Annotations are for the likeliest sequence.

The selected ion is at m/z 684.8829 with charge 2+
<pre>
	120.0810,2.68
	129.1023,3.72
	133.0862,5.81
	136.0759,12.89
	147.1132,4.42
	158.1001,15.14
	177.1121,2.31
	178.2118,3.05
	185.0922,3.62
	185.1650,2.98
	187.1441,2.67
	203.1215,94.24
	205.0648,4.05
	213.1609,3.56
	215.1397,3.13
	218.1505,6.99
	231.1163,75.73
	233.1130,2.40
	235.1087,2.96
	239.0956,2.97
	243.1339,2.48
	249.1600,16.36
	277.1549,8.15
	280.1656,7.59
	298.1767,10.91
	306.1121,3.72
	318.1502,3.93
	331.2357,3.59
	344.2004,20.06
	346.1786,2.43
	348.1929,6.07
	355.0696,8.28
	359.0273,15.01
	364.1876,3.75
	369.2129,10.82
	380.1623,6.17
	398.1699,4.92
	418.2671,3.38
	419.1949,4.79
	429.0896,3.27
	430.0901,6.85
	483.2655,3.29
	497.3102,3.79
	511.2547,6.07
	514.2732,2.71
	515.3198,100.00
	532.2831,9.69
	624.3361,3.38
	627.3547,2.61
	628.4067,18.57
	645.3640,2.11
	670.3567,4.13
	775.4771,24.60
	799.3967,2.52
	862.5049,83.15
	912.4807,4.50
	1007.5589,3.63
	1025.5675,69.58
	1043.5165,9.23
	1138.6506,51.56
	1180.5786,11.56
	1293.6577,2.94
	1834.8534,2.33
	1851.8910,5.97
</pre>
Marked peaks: 147.1132 = y1, 218.1505 = y2, 331.2357 = y3, 418.2671 = y4, 515.3198 = y5, 628.4067 = y6, 775.4771 = y7, 862.5049 = y8, 1025.5675 = y9, 1138.6506 = y10, 231.1163 = b2, 344.2004 = b3, 129.1023 = y1-H2O, 497.3102 = y5-H2O, 1007.5589 = y9-H2O, 203.1215 = a2, 185.0922 = int(PS), 185.1650 = int(VL-CO), 213.1609 = int(VL), 235.1087 = int(SF), 249.1600 = int(LY-CO), 277.1549 = int(LY), 280.1656 = int(LPS-H2O), 298.1767 = int(LPS), 346.1786 = int(LYS-H2O), 348.1929 = int(SFL), 364.1876 = int(LYS), 369.2129 = int(PSIA), 380.1623 = int(YSF-H2O), 398.1699 = int(YSF), 511.2547 = int(LYSF), 120.0810 = F immonium, 136.0759 = Y immonium
Plausible peptides:
1. MVLYSFLPSIAK, secure
PTMs: none
Formula: C66H105N13O16S
Error: -0.8 ppm
Share of listed intensity explained: 81%
Protein: Sortilin-related receptor (LOC113495973, A0A7E5VR08)
Neutral mass: 1367.751 Da

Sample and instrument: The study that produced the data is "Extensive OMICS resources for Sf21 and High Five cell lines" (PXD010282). The study covers Spodoptera frugiperda and Trichoplusia ni. The sample: strain: High Five; material: cells; extract: tryptic peptides, high pH reversed-phase prefractionated; method: MaxQuant Andromeda peak list, HCD FTMS. The digesting enzyme was trypsin. Fragments with a clear isotope pattern were recalculated as singly charged ions.